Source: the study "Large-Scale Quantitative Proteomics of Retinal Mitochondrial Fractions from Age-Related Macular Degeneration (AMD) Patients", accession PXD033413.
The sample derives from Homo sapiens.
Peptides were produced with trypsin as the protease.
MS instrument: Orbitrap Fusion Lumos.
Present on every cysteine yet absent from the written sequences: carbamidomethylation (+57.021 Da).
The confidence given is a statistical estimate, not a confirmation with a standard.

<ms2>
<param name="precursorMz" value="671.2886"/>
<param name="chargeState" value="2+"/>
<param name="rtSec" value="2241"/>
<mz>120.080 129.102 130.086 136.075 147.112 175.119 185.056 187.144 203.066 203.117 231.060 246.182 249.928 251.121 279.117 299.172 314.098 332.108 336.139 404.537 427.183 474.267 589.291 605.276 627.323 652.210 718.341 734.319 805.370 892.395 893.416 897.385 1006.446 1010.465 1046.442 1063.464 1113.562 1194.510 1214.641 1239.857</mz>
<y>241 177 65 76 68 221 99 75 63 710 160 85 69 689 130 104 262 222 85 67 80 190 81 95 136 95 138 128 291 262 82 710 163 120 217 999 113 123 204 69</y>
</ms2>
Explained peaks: 175.12 y1 +R | 474.27 y4 +ALD | 589.29 y5 +D | 718.34 y6 +E | 805.37 y7 +S | 892.40 y8 +S | 1006.45 y9 +N | 1063.46 y10 +G | 1194.51 y11 +M | 279.12 b2 +FM | 336.14 b3 +G | 1046.44 y10-NH3 | 251.12 a2 | 314.10 int SED-H2O | 332.11 int SED | 120.08 Imm-F
Ranking: {"FMGNSSEDALDR": "near certain, 99%"}
Mods: none
Formula: C54H84N16O22S
Calculated monoisotopic mass: 1340.5667 Da
Matched intensity: 54%
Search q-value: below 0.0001
Taxon: Homo sapiens
Measured neutral mass: 1340.563 Da